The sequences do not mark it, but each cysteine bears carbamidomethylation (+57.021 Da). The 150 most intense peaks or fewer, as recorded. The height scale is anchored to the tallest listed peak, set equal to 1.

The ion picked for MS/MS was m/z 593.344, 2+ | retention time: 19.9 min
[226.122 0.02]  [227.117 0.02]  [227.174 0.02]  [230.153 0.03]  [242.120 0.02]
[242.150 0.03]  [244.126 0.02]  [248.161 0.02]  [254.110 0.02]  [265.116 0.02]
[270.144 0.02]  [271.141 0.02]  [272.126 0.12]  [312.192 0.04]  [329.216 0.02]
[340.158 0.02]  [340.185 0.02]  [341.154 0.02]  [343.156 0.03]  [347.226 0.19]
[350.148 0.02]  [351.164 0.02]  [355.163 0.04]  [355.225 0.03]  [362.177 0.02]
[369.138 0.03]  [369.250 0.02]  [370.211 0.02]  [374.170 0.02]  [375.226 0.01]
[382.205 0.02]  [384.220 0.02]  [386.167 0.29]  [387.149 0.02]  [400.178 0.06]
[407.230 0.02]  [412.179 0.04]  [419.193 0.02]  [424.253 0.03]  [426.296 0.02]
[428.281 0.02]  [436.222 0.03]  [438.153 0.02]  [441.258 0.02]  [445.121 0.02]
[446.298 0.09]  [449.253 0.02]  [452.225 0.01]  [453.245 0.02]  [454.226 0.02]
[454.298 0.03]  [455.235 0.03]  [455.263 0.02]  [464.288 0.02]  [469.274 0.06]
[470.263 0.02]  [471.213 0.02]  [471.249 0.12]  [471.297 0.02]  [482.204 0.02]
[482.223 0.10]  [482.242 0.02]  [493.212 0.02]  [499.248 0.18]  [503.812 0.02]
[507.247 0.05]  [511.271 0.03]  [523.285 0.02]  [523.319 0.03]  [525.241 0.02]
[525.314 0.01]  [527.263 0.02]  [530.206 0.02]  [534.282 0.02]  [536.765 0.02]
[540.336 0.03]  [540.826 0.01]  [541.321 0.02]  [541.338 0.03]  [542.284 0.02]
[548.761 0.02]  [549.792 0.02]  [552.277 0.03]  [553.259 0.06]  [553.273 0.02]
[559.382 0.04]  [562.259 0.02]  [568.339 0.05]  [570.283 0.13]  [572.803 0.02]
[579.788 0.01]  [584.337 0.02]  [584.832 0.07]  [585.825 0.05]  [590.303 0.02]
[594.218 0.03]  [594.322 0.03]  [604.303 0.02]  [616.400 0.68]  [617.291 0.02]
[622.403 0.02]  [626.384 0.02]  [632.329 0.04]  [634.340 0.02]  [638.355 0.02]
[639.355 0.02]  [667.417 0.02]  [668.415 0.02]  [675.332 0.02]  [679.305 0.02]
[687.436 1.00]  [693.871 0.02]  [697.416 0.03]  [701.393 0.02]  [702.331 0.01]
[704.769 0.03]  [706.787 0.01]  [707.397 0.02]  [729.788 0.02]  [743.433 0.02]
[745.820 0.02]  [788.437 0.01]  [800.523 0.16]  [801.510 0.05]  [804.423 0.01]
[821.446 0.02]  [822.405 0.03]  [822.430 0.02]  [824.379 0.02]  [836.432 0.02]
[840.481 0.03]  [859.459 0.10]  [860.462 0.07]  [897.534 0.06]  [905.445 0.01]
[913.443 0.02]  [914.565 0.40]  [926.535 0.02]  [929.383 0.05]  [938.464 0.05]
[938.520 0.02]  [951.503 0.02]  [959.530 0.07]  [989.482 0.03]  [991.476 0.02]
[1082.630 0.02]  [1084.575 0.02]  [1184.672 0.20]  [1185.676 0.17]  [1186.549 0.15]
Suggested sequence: NGVDLAGLVVTK [0.99]
Chemical formula: C52H92N14O17
Share of listed intensity explained: 47%
Backbone bonds with an ion: 8 of 11
Taxon: Akkermansia muciniphila
Measured neutral mass: 1184.673 Da
Residues the ladder does not order: N1-V3, T11-K12
Marked peaks: 230.153 -> y2-H2O, 242.150 -> internal LAG, 248.161 -> y2, 254.110 -> b3-NH3, 271.141 -> b3, 329.216 -> y3-H2O, 347.226 -> y3, 369.138 -> b4-NH3, 369.250 -> internal GLVV, 386.167 -> b4, 428.281 -> y4-H2O, 446.298 -> y4, 482.223 -> b5-NH3, 499.248 -> b5, 552.277 -> b6-H2O, 553.259 -> b6-NH3, 559.382 -> y5, 570.283 -> b6, 584.337 -> parent-H2O^2, 584.832 -> parent-NH3^2, 616.400 -> y6, 687.436 -> y7, 800.523 -> y8, 821.446 -> b9-H2O, 822.430 -> b9-NH3, 897.534 -> y9-H2O, 938.520 -> b10, 1185.676 -> parent

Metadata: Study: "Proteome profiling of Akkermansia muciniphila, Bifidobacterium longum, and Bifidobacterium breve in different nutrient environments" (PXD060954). The material is from Akkermansia muciniphila ATCC BAA-835. The protease used was trypsin. Instrument used: timsTOF Pro.